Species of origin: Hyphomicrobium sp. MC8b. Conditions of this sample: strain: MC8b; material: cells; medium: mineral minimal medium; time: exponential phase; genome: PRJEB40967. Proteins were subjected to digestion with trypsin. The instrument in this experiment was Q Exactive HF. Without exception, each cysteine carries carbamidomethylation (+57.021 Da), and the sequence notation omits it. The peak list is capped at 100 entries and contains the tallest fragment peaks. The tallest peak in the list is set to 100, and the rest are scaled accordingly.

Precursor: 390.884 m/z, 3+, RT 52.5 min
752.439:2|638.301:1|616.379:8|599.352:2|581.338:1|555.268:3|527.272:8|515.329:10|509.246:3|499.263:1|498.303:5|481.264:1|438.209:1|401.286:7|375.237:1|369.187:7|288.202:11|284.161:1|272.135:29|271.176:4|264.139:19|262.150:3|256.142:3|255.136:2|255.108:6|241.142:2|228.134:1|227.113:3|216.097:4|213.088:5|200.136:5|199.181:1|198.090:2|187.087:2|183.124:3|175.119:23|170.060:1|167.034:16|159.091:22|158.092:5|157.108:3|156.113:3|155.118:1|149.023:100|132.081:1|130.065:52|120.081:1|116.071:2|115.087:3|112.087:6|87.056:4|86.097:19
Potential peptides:
* RDPWTNILR | very strong
Modified residues: none | Theoretical neutral mass: 1169.6305 Da | Explained intensity: 42% | Cleavages seen: 7 of 8 | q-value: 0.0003 | Neutral mass: 1169.630 Da | Stretches of unproven order: R1-D2
Fragment ions: [(272.135, "b_2"), (175.119, "y_1"), (159.091, "imm(W)"), (86.097, "imm(L/I)"), (288.202, "y_2"), (515.329, "y_4"), (527.272, "a_4"), (616.379, "y_5"), (401.286, "y_3"), (369.187, "b_3"), (112.087, "imm(R-NH3)"), (255.108, "b_2-NH3"), (158.092, "y_1-NH3"), (498.303, "y_4-NH3"), (271.176, "y_2-NH3"), (87.056, "imm(N)"), (555.268, "b_4"), (157.108, "y_1-H2O"), (599.352, "y_5-NH3"), (638.301, "b_5-H2O"), (499.263, "y_8-NH3^2")]